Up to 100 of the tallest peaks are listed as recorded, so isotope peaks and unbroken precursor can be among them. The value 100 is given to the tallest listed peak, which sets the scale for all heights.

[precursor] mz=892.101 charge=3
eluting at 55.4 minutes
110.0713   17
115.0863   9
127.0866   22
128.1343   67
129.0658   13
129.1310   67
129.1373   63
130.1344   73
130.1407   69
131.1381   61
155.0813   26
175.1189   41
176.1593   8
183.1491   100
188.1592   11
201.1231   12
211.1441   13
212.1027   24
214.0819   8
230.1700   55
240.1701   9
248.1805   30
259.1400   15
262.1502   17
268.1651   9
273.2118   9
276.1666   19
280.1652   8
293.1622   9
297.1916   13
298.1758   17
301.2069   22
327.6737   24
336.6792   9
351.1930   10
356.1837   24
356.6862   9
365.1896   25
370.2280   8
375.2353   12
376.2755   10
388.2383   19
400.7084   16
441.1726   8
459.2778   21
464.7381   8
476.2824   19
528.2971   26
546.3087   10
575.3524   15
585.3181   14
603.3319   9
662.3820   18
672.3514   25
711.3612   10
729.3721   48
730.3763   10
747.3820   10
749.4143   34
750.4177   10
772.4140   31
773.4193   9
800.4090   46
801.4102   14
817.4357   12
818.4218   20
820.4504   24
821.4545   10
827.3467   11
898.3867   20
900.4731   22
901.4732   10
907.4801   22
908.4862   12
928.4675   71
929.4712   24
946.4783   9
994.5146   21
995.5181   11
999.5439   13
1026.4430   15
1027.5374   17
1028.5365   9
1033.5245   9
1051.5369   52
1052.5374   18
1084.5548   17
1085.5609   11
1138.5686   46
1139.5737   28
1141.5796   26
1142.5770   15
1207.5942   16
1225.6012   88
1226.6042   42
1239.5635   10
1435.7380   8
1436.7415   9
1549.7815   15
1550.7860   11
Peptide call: (tmt)-ASAS(ph)GSGAQVGGPISSGSSASSVTVTR
ID confidence: 0.50
Close rivals: (tmt)-ASASGS(ph)GAQVGGPISSGSSASSVTVTR, 0.50
Positional isomers that this scan does not fully resolve.
Species: Homo sapiens
Measured neutral mass: 2673.281 Da
Fragment matches (best match): {"127.0866": "int(GP-28)", "128.1343": "reporter", "129.0658": "int(GA)", "129.1310": "reporter", "129.1373": "reporter", "130.1344": "reporter", "130.1407": "reporter", "131.1381": "reporter", "155.0813": "int(GP)", "175.1189": "y1", "183.1491": "int(PI-28)", "201.1231": "int(IS)", "211.1441": "int(PI)", "212.1027": "int(GGP)", "230.1700": "intact tag", "259.1400": "y2-17", "268.1651": "int(GPI)", "273.2118": "a1", "276.1666": "y2", "280.1652": "int(PIS-18)", "298.1758": "int(PIS)", "301.2069": "b1", "370.2280": "b2-18", "375.2353": "y3", "388.2383": "b2", "459.2778": "b3", "476.2824": "y4", "528.2971": "b4-98", "575.3524": "y5", "585.3181": "b5-98", "662.3820": "y6", "672.3514": "b6-98", "729.3721": "b7-98", "730.3763": "b7-98 13C", "749.4143": "y7", "750.4177": "y7 13C", "800.4090": "b8-98", "801.4102": "b8-98 13C", "820.4504": "y8", "821.4545": "y8 13C", "827.3467": "b7", "898.3867": "b8", "907.4801": "y9", "908.4862": "y9 13C", "928.4675": "b9-98", "929.4712": "b9-98 13C", "994.5146": "y10", "995.5181": "y10 13C", "1026.4430": "b9", "1027.5374": "b10-98", "1028.5365": "b10-98 13C", "1033.5245": "y11-18", "1051.5369": "y11", "1052.5374": "y11 13C", "1084.5548": "b11-98", "1085.5609": "b11-98 13C", "1138.5686": "y12", "1139.5737": "y12 13C", "1141.5796": "b12-98", "1142.5770": "b12-98 13C", "1207.5942": "y13-18", "1225.6012": "y13", "1226.6042": "y13 13C", "1239.5635": "b12", "1435.7380": "y15", "1436.7415": "y15 13C", "1549.7815": "y17", "1550.7860": "y17 13C"}

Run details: Sample from Homo sapiens. Experimental condition: strain: KKU-213; material: biliary tract cancer cells; extract: IMAC phosphopeptide enrichment. Proteolysis was carried out with trypsin. The mass spectrometer used for acquisition was Q Exactive.